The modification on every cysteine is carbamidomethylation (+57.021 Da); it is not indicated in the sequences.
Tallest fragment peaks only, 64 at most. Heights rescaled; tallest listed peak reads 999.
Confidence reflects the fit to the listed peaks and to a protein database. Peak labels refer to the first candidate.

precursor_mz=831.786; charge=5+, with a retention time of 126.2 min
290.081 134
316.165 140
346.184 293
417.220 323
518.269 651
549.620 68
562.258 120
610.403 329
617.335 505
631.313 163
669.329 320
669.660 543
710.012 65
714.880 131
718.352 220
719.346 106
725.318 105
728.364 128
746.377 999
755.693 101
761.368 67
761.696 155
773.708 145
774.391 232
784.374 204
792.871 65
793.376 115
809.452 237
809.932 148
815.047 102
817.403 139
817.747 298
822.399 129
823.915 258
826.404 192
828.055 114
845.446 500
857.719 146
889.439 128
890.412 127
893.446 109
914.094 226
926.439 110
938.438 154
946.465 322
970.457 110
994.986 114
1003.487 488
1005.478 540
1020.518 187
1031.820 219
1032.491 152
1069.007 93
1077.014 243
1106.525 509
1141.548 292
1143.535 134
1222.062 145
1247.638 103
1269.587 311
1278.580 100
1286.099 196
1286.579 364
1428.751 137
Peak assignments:
ion	m/z
y3	346.184
y4	417.220
y5	518.269
y6	617.335
y7	746.377
y8	845.446
y9	1005.478
y10	1106.525
y11	1269.587
y14++	792.871
b9	1020.518
b14++	774.391
b15++	823.915
b15+++	549.620
b16++	889.439
b17++	946.465
b17+++	631.313
b18++	1003.487
b18+++	669.329
b19++	1077.014
b19+++	718.352
b20++	1141.548
b20+++	761.368
b22++	1286.099
b22+++	857.719
y7-H2O	728.364
y14-NH3++	784.374
b18-NH3++	994.986
internal EC	290.081
internal PAF	316.165
b18+++ isotope	669.660
b20+++ isotope	761.696
y14++ isotope	793.376
Possible sequences:
  KGINQHVQN(+0.98)GYHGIVMNNFECEPAFYTCVEVTAGNR 0.75
  KGIN(+0.98)QHVQNGYHGIVMNNFECEPAFYTCVEVTAGNR 0.10
  KGINQHVQ(+0.98)NGYHGIVMNNFECEPAFYTCVEVTAGNR 0.05
  KGINQ(+0.98)HVQNGYHGIVMNNFECEPAFYTCVEVTAGNR 0.05
The peaks do not settle the modification site.
Taxon: Homo sapiens | Measured neutral mass: 4153.894 Da

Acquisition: This one is from Homo sapiens. Sample conditions: strain: LoVo. The proteins had been digested by trypsin. The fragments were produced by HCD.